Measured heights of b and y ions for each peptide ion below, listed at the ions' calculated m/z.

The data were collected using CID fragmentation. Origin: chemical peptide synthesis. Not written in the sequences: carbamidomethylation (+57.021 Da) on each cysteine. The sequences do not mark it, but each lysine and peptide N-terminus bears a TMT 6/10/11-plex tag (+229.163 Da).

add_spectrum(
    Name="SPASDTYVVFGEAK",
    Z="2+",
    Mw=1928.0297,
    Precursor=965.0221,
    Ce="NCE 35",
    peak_list=[
    (317.2022, 230, "b1"),
    (376.2757, 250, "y1"),
    (447.3128, 430, "y2"),
    (485.2921, 80, "b3"),
    (571.3264, 10, "y8^2"),
    (572.3242, 90, "b4"),
    (633.3769, 520, "y4"),
    (687.3511, 1000, "b5"),
    (758.3983, 10, "y12^2"),
    (780.4453, 850, "y5"),
    (788.3987, 190, "b6"),
    (806.9246, 70, "y13^2"),
    (879.5137, 690, "y6"),
    (951.4621, 170, "b7"),
    (978.5822, 310, "y7"),
    (1050.5305, 530, "b8"),
    (1141.6455, 230, "y8"),
    (1149.5989, 510, "b9"),
    (1242.6931, 890, "y9"),
    (1296.6674, 270, "b10"),
    (1353.6888, 90, "b11"),
    (1357.7201, 120, "y10"),
    (1444.7521, 130, "y11"),
    (1482.7314, 280, "b12"),
    (1515.7892, 40, "y12"),
    (1553.7686, 160, "b13"),
    (1612.8420, 650, "y13")
]
)

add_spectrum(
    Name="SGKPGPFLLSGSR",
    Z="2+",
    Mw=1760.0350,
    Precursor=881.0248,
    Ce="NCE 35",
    peak_list=[
    (317.2022, 30, "b1"),
    (319.1725, 10, "y3"),
    (374.2237, 20, "b2"),
    (406.2045, 50, "y4"),
    (519.2885, 40, "y5"),
    (565.3422, 110, "b7^2"),
    (621.8842, 210, "b8^2"),
    (632.3726, 50, "y6"),
    (678.4262, 190, "b9^2"),
    (694.4166, 60, "y11^2"),
    (721.9422, 90, "b10^2"),
    (722.9273, 110, "y12^2"),
    (731.4816, 620, "b3"),
    (750.4529, 60, "b11^2"),
    (779.4410, 30, "y7"),
    (793.9689, 170, "b12^2"),
    (828.5344, 20, "b4"),
    (885.5558, 20, "b5"),
    (933.5153, 50, "y9"),
    (982.6086, 10, "b6"),
    (1030.5680, 1000, "y10"),
    (1129.6770, 40, "b7"),
    (1242.7611, 70, "b8"),
    (1355.8451, 60, "b9"),
    (1387.8259, 20, "y11"),
    (1442.8772, 20, "b10"),
    (1444.8474, 80, "y12"),
    (1499.8987, 10, "b11"),
    (1586.9307, 110, "b12")
]
)

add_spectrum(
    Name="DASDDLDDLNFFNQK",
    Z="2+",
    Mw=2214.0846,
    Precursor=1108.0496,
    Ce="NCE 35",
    peak_list=[
    (345.1971, 100, "b1"),
    (376.2757, 140, "y1"),
    (416.2343, 40, "b2"),
    (503.2663, 70, "b3"),
    (504.3343, 90, "y2"),
    (618.2932, 680, "b4"),
    (627.8376, 10, "y8^2"),
    (733.3202, 810, "b5"),
    (765.4457, 170, "y4"),
    (846.4042, 140, "b6"),
    (912.5141, 230, "y5"),
    (935.9547, 10, "y14^2"),
    (961.4312, 680, "b7"),
    (1026.5570, 260, "y6"),
    (1076.4581, 1000, "b8"),
    (1139.6411, 700, "y7"),
    (1189.5422, 160, "b9"),
    (1254.6680, 650, "y8"),
    (1303.5851, 150, "b10"),
    (1369.6949, 190, "y9"),
    (1450.6536, 100, "b11"),
    (1482.7791, 450, "y10"),
    (1597.7219, 290, "b12"),
    (1711.7649, 40, "b13"),
    (1712.8329, 80, "y12"),
    (1799.8649, 40, "y13"),
    (1839.8235, 80, "b14"),
    (1870.9021, 120, "y14")
]
)

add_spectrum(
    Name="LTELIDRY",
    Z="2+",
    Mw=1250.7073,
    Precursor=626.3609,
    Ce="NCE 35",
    peak_list=[
    (338.1823, 610, "y2"),
    (343.2543, 130, "b1"),
    (444.3019, 50, "b2"),
    (453.2092, 30, "y3"),
    (535.8240, 450, "b7^2"),
    (566.2933, 40, "y4"),
    (573.3445, 400, "b3"),
    (679.3774, 310, "y5"),
    (686.4286, 330, "b4"),
    (799.5127, 290, "b5"),
    (808.4199, 50, "y6"),
    (909.4677, 310, "y7"),
    (914.5396, 1000, "b6")
]
)

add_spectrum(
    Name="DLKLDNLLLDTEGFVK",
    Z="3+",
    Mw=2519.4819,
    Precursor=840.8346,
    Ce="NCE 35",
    peak_list=[
    (345.1971, 62, "b1"),
    (376.2757, 375, "y1"),
    (455.2658, 21, "y6^2"),
    (458.2812, 42, "b2"),
    (464.8152, 42, "b4^2"),
    (475.3441, 146, "y2"),
    (522.3287, 521, "b5^2"),
    (569.3213, 21, "y8^2"),
    (579.3502, 125, "b6^2"),
    (622.4125, 208, "y3"),
    (625.8633, 21, "y9^2"),
    (635.8922, 354, "b7^2"),
    (679.4340, 312, "y4"),
    (682.4053, 62, "y10^2"),
    (692.4342, 542, "b8^2"),
    (739.4268, 62, "y11^2"),
    (748.9763, 375, "b9^2"),
    (796.9403, 125, "y12^2"),
    (806.4897, 604, "b10^2"),
    (808.4766, 1000, "y5"),
    (815.5391, 104, "b3"),
    (853.4823, 42, "y13^2"),
    (857.0135, 62, "b11^2"),
    (909.5243, 292, "y6"),
    (921.5349, 229, "b12^2"),
    (928.6232, 21, "b4"),
    (950.0456, 104, "b13^2"),
    (1023.5798, 167, "b14^2"),
    (1024.5513, 229, "y7"),
    (1032.1113, 42, "y14^2"),
    (1043.6501, 42, "b5"),
    (1073.1140, 208, "b15^2"),
    (1088.6533, 104, "y15^2"),
    (1137.6353, 271, "y8"),
    (1250.7194, 62, "y9"),
    (1270.7771, 21, "b7"),
    (1477.8463, 104, "y11")
]
)

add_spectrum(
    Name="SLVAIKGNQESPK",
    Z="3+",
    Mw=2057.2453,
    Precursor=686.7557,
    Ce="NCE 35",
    peak_list=[
    (376.2757, 278, "y1"),
    (430.2863, 278, "b2"),
    (473.3285, 722, "y2"),
    (529.3547, 19, "b3"),
    (535.8705, 500, "b6^2"),
    (560.3605, 481, "y3"),
    (564.3813, 111, "b7^2"),
    (600.3918, 56, "b4"),
    (621.4027, 519, "b8^2"),
    (673.3956, 426, "y8^2"),
    (713.4759, 148, "b5"),
    (729.9377, 74, "y9^2"),
    (749.9533, 1000, "b10^2"),
    (765.4562, 19, "y10^2"),
    (793.4693, 574, "b11^2"),
    (814.9904, 704, "y11^2"),
    (817.4617, 130, "y5"),
    (841.9957, 56, "b12^2"),
    (871.5325, 37, "y12^2"),
    (931.5046, 93, "y6"),
    (988.5261, 315, "y7"),
    (1070.7338, 37, "b6"),
    (1127.7552, 19, "b7"),
    (1498.8993, 19, "b10"),
    (1585.9314, 37, "b11")
]
)

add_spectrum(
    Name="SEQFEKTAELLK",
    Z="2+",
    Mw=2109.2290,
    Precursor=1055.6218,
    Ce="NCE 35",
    peak_list=[
    (317.2022, 30, "b1"),
    (376.2757, 540, "y1"),
    (446.2448, 190, "b2"),
    (489.3598, 390, "y2"),
    (574.3034, 270, "b3"),
    (602.4438, 540, "y3"),
    (604.3398, 70, "b6^2"),
    (630.9182, 310, "y7^2"),
    (654.8636, 80, "b7^2"),
    (690.3822, 180, "b8^2"),
    (695.4395, 90, "y8^2"),
    (721.3718, 240, "b4"),
    (731.4865, 230, "y4"),
    (754.9035, 1000, "b9^2"),
    (768.9737, 230, "y9^2"),
    (802.5236, 460, "y5"),
    (811.4455, 490, "b10^2"),
    (833.0030, 510, "y10^2"),
    (850.4144, 550, "b5"),
    (867.9875, 550, "b11^2"),
    (897.5243, 330, "y11^2"),
    (903.5712, 500, "y6"),
    (1207.6724, 480, "b6"),
    (1260.8291, 520, "y7"),
    (1308.7200, 200, "b7"),
    (1379.7571, 210, "b8"),
    (1389.8717, 230, "y8"),
    (1508.7997, 760, "b9"),
    (1536.9402, 180, "y9"),
    (1621.8838, 450, "b10"),
    (1664.9988, 80, "y10"),
    (1734.9678, 530, "b11"),
    (1794.0414, 40, "y11")
]
)